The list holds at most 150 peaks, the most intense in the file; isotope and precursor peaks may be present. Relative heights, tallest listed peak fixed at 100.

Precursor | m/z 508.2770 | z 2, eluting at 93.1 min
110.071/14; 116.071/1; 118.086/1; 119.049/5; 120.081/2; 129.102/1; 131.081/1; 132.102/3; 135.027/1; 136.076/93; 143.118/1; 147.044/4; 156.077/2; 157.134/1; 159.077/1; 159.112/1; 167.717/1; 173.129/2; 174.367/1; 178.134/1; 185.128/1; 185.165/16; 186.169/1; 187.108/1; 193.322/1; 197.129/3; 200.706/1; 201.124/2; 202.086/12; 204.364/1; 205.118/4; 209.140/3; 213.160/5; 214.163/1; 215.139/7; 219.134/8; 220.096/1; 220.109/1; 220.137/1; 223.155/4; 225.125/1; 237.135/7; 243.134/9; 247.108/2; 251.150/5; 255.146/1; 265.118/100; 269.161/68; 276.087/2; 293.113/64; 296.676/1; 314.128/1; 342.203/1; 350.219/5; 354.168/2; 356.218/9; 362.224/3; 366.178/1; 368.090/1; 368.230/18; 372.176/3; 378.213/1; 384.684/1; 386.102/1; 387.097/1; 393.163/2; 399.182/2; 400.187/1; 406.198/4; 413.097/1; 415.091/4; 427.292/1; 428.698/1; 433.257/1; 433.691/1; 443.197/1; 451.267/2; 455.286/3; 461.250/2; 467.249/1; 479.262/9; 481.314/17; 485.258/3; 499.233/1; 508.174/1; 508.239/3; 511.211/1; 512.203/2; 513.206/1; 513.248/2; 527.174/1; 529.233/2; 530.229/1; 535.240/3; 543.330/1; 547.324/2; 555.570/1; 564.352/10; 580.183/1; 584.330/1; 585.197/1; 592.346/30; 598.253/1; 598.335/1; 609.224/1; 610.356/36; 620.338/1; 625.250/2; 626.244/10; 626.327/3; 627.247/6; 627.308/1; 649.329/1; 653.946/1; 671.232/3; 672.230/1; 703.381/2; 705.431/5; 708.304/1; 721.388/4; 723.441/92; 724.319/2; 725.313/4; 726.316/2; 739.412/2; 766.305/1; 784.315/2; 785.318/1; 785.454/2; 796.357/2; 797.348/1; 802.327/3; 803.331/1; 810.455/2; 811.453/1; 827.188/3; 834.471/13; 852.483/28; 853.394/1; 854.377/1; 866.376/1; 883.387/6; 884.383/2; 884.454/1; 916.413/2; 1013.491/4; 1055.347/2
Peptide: YEIEIVHI - very strong, 99%
Calculated monoisotopic mass: 1014.5386 Da
Backbone bonds with an ion: 7 of 7
Protein match: Zinc finger FYVE domain-containing protein 21 (ZFYVE21, Q9BQ24)
Position in protein: 155-162
What each peak is: 132.10 = y1 | 269.16 = y2 | 368.23 = y3 | 481.31 = y4 | 610.36 = y5 | 723.44 = y6 | 362.22 = y6^2 | 852.48 = y7 | 293.11 = b2 | 406.20 = b3 | 535.24 = b4 | 884.45 = b7 | 251.15 = y2-H2O | 350.22 = y3-H2O | 592.35 = y5-H2O | 296.68 = y5-H2O^2 | 705.43 = y6-H2O | 834.47 = y7-H2O | 265.12 = a2 | 185.17 = int(IV-CO) | 209.14 = int(VH-CO) | 213.16 = int(IV) | 215.14 = int(EI-CO) | 225.13 = int(EI-H2O) | 237.14 = int(VH) | 243.13 = int(EI) | 342.20 = int(EIV) | 354.17 = int(EIE-H2O) | 356.22 = int(IEI) | 372.18 = int(EIE) | 455.29 = int(IEIV) | 479.26 = int(EIVH) | 485.26 = int(EIEI) | 110.07 = H immonium | 136.08 = Y immonium | 186.17 = int(IV-CO) 13C | 214.16 = int(IV) 13C

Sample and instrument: Biological source: Homo sapiens. Recorded for this sample: material: primary tumor tissue (large intestine); clinical group: mucinous adenocarcinoma; extract: HLA class I peptides (W6/32 immunoprecipitation). These peptides were analyzed without prior protease digestion. The measurements were made on Orbitrap Ascend.